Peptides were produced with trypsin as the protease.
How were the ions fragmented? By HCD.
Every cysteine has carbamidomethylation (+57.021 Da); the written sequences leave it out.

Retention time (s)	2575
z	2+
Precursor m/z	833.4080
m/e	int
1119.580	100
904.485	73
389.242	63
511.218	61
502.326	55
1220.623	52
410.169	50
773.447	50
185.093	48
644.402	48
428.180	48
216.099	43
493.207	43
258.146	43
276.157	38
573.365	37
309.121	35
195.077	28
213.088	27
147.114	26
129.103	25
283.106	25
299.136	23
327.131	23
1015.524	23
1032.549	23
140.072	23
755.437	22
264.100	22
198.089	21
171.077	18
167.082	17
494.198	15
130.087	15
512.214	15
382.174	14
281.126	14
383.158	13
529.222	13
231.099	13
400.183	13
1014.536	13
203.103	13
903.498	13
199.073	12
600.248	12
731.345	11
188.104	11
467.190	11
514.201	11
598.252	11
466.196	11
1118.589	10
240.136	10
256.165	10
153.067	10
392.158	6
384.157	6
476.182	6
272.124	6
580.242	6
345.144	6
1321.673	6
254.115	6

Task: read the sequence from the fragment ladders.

With m/z 833.4080 and charge 2+, the precursor has a neutral mass of 1664.801 Da.

From the C-terminus, the y series, with water plus one proton (19.018) as its origin:
y1 147.114: +128.096 = K
y2 276.157: +129.043 = E
y3 389.242: +113.085 = L/I
y4 502.326: +113.084 = L/I
y5 573.365: +71.039 = A
y6 644.402: +71.037 = A
y7 773.447: +129.045 = possibly E
y8 904.485: +131.038 = M
y9 1032.549: +128.064 = Q
y10 1119.580: +87.031 = S
y11 1220.623: +101.043 = T
y12 1321.673: +101.050 = T
Interval from the last y ion to the full peptide (MH+): 344.14 = unidentified residues

Take a proton (1.007) as the start and read the b series from the N-terminus:
b2 231.099: +230.092 = perhaps E + T, or M + V (order unknown)
b3 345.144: +114.045 = N

Putting the steps together: [230.092]NTTSQM[129.045]AALLEK. This is not a full sequence. L stands for leucine or isoleucine, which have the same mass.

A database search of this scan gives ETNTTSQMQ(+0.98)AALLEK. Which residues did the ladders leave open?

230.092 Da is ET, whose residues add up to 230.090.
129.045 Da is Q(+0.98), whose residues add up to 129.043.
The whole peptide comes to 1664.793 Da, against 1664.801 measured.

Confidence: 99%
Peak identities: y1-H2O = 129.103, y1-NH3 = 130.087, y1 = 147.114, internal TN-CO = 188.104, internal TN-H2O = 198.089, a2 = 203.103, b2-H2O = 213.088, internal TN = 216.099, b2 = 231.099, internal AAL = 256.165, y2-H2O = 258.146, internal Q(+0.98)AA = 272.124, y2 = 276.157, b3-H2O = 327.131, b3 = 345.144, y3 = 389.242, b4-H2O = 428.180, internal SQMQ(+0.98) = 476.182, y4 = 502.326, y5 = 573.365, y6 = 644.402, y7-H2O = 755.437, y7 = 773.447, y8 = 904.485, y9-H2O = 1014.536, y9-NH3 = 1015.524, y9 = 1032.549, y10 = 1119.580, y11 = 1220.623, y12 = 1321.673